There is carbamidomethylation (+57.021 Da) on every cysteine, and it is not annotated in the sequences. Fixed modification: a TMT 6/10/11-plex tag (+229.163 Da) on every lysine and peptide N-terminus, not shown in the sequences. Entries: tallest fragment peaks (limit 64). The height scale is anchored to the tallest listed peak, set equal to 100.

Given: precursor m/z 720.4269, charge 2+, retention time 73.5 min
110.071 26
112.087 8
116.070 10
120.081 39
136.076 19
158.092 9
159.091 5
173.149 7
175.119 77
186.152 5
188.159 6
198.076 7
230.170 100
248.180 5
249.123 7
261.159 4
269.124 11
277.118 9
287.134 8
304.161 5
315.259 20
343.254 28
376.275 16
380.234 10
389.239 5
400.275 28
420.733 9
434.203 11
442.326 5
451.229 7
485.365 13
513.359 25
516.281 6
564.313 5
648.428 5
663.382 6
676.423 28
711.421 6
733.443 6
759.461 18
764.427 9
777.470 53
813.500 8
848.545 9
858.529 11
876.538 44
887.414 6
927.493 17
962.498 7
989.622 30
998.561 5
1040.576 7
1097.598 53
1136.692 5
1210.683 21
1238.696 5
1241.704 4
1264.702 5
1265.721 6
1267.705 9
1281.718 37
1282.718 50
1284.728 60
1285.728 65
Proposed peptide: LGIYTVLFER [99%]
Mods: only the fixed ones
Molecular formula: C66[13C]4H111N14[15N]O17
Calculated mass: 1438.8387 Da
Precursor mass error: +0.4 ppm
Explained intensity: 63%
Protein's organism: Mus musculus
Residues whose order the peaks leave open: none
Labelled peaks:
110.071 26 ?
112.087 8 imm(R-NH3)
116.070 10 ?
120.081 39 imm(F)
136.076 19 imm(Y)
158.092 9 y1-NH3
159.091 5 ?
173.149 7 ?
175.119 77 y1
186.152 5 ?
188.159 6 ?
198.076 7 ?
230.170 100 intact tag
248.180 5 ?
249.123 7 int(FE-CO)
261.159 4 int(LF)
269.124 11 ?
277.118 9 int(FE)
287.134 8 y2-NH3
304.161 5 y2
315.259 20 a1
343.254 28 b1
376.275 16 ?
380.234 10 ?
389.239 5 ?
400.275 28 b2
420.733 9 ?
434.203 11 y3-NH3
442.326 5 ?
451.229 7 y3
485.365 13 a3
513.359 25 b3
516.281 6 ?
564.313 5 y4
648.428 5 a4
663.382 6 y5
676.423 28 b4
711.421 6 parent-H2O 2+
733.443 6 ?
759.461 18 b5-H2O
764.427 9 y6
777.470 53 b5
813.500 8 ?
848.545 9 a6
858.529 11 b6-H2O
876.538 44 b6
887.414 6 ?
927.493 17 y7
962.498 7 ?
989.622 30 b7
998.561 5 ?
1040.576 7 y8
1097.598 53 y9
1136.692 5 b8
1210.683 21 ?
1238.696 5 ?
1241.704 4 ?
1264.702 5 ?
1265.721 6 b9
1267.705 9 ?
1281.718 37 ?
1282.718 50 ?
1284.728 60 ?
1285.728 65 ?

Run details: This one is from Mus musculus. Recorded for this sample: strain: C57BL/6N; sex: male and female mixed in TMT set. The proteins were cleaved with trypsin. Spectra from Orbitrap Exploris 240, fragmentation method HCD.